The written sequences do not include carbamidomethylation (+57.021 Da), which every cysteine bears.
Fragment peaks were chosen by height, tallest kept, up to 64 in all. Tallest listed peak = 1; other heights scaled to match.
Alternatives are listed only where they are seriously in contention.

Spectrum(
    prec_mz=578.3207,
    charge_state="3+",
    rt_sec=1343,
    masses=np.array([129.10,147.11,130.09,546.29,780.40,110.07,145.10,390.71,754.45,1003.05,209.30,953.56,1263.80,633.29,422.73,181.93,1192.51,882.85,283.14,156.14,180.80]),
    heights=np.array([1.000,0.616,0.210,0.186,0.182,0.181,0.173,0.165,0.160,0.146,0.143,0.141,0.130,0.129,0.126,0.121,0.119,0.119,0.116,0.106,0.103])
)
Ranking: {"KRLQVEQAPHSSPGAK": "90%"}
Formula: C74H125N25O23
Precursor mass error: +1.3 ppm
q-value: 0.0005
Neutral mass: 1731.940 Da
Order not fixed by the main ion series: K1-E6, Q7-A8, P9-H10, S11-A15
Peak annotations:
mz,ion
110.07,Imm-H
129.10,y(1)-H2O
130.09,y(1)-NH3
147.11,y(1)
390.71,y(8)^2
546.29,y(6)
754.45,b(6)
780.40,y(8)
953.56,b(8)

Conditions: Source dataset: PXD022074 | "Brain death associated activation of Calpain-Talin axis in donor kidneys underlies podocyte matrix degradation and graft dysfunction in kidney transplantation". Organism: Homo sapiens. Recorded for this sample: run type: fraction series; material: kidney cortex biopsy, pooled; fraction: gel slice 20. The protease here was trypsin. The mass spectrometer used for acquisition was Q Exactive HF.